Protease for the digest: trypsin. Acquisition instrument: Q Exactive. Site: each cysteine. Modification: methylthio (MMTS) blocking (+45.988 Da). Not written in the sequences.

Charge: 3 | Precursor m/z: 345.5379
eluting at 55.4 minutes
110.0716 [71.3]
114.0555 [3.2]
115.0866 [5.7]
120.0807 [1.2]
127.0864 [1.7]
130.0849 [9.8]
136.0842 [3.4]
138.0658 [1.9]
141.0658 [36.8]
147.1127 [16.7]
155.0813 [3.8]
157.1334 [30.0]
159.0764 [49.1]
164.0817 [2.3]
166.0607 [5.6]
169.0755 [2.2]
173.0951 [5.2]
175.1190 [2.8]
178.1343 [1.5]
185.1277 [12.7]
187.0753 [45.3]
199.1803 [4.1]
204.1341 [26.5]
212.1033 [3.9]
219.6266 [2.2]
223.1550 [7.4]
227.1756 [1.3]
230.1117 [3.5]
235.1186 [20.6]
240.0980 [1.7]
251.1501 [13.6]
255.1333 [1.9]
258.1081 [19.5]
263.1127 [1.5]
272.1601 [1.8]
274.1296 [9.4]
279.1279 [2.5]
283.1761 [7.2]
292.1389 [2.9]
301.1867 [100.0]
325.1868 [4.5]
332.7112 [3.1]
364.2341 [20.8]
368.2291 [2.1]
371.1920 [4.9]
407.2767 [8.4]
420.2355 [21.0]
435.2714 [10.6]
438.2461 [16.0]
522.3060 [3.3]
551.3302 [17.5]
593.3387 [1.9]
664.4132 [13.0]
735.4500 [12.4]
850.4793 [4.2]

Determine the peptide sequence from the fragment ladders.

Precursor record: m/z 345.5379 | charge 3+ | neutral mass 1033.592 Da.

y series, read from the C-terminus, starting from water plus a proton (19.018):
y1 147.1127: +128.0949 = K
y2 204.1341: +57.0214 = G
y3 301.1867: +97.0526 = P
y4 438.2461: +137.0594 = H
y5 551.3302: +113.0841 = L/I
y6 664.4132: +113.0830 = L/I
y7 735.4500: +71.0368 = A
y8 850.4793: +115.0293 = D
Final y -> MH+: 184.12 = a gap, perhaps A + L/I

b ladder as read from the N-terminus, with a proton (1.007) as the base:
b2 185.1277: +184.1204 = a gap, perhaps A + L/I
b? 371.1920: +186.0643 = a gap, perhaps W, or A + D, or E + G

These singly charged ions give only part of the sequence: <gap 184.1204>DALLHPGK. Any L could be I.

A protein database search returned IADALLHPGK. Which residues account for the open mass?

184.1204: IA, 184.121 by calculation
Calculated mass 1033.592 Da; observed 1033.592 Da.

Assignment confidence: 99%
Fragment matches: 301.1867 = y3, 110.0716 = imm. H, 157.1334 = a2, 204.1341 = y2, 420.2355 = y4-H2O, 364.2341 = internal LLH, 235.1186 = internal HP, 258.1081 = internal ADA, 551.3302 = y5, 147.1127 = y1, 438.2461 = y4, 251.1501 = internal LH, 664.4132 = y6, 185.1277 = b2, 735.4500 = y7, 435.2714 = internal ALLH, 130.0849 = y1-NH3, 223.1550 = internal LH-CO, 283.1761 = y3-H2O, 371.1920 = b4, 850.4793 = y8, 199.1803 = internal LL-CO, 155.0813 = internal PG, 332.7112 = y6++, 292.1389 = internal HPG, 219.6266 = y4++, 368.2291 = y7++, 272.1601 = a3, 127.0864 = internal PG-CO, 227.1756 = internal LL